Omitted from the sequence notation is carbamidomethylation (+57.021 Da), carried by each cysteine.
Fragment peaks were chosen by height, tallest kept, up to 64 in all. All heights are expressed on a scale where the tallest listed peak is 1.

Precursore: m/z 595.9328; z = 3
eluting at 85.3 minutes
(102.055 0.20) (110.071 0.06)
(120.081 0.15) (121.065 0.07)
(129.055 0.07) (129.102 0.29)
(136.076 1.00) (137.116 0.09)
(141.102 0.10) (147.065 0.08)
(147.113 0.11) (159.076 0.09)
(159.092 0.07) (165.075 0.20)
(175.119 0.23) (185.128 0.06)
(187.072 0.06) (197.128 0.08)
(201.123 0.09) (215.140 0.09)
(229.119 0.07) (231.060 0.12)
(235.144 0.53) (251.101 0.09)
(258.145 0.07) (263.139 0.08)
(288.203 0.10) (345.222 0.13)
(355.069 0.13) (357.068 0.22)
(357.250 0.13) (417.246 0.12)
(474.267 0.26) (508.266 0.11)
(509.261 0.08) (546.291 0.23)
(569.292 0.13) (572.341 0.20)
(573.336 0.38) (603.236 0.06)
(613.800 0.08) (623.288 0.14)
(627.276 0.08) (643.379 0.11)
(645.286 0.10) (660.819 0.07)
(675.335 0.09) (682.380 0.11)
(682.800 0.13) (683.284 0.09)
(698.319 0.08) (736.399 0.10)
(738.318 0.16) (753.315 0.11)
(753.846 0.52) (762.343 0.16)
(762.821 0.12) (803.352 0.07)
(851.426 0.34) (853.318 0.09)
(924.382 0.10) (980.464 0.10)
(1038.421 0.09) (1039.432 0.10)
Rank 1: YVENNKNADN(deam)DWFR (confident)
Mods: deamidation on N10 | Monoisotopic mass: 1784.7754 Da | Precursor error: +0.6 ppm | Explained intensity: 32% | Protein: Ubiquitin-fold modifier-conjugating enzyme 1 (UFC1, Q9Y3C8) | Protein's organism: Homo sapiens | Order not shown by the fragments: Y1-V2, E3-K6, A8-D9, W12-F13
Matched peaks:
136.076  imm Y
235.144  a2
175.119  y1
102.055  imm E
738.318  y5
120.081  imm F
623.288  y4
508.266  y3
924.382  y7
1039.432  y8 13C
1038.421  y8
263.139  b2
159.092  imm W
803.352  y13-NH3^2+
603.236  b5-NH3

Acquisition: Material from Homo sapiens was analysed. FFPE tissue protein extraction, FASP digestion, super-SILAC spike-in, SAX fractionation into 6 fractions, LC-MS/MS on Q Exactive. Conditions of this sample: material: FFPE prostate tissue; extract: whole cell protein extract; method: super-SILAC spike-in, SAX fractionation, Q Exactive. Cleavage enzyme: trypsin. The spectra were recorded with HCD fragmentation.